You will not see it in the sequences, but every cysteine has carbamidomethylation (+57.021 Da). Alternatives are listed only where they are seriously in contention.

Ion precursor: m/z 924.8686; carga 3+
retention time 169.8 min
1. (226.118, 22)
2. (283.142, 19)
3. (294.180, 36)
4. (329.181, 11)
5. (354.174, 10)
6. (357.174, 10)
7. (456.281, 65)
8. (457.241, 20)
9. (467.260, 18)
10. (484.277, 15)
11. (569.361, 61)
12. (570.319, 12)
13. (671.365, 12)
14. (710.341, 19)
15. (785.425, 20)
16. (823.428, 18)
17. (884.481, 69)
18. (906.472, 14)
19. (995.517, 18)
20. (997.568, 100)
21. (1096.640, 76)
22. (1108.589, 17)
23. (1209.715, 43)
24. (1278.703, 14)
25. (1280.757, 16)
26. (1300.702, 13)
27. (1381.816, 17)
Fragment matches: {"226.118": "internal PQ", "294.180": "y2", "329.181": "internal NTI", "354.174": "internal PQGA", "357.174": "internal INE", "456.281": "b4", "457.241": "y3", "467.260": "internal PQGAI", "569.361": "b5", "570.319": "y4", "671.365": "y5", "785.425": "y6", "884.481": "y7", "997.568": "y8", "1096.640": "y9", "1209.715": "y10", "1278.703": "b12", "1280.757": "y11", "1381.816": "y12"}
Likeliest peptide: IKDVIPQGAINELTALVLVNTIYFK (99%)
Formula: C130H214N30O36
Share of listed intensity explained: 83%
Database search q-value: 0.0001
Precursor neutral mass: 2771.584 Da
Order not fixed by the main ion series: I1-V4, P6-E12, F24-K25

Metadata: Proteins were cut into peptides with trypsin. MS instrument: Q Exactive Plus.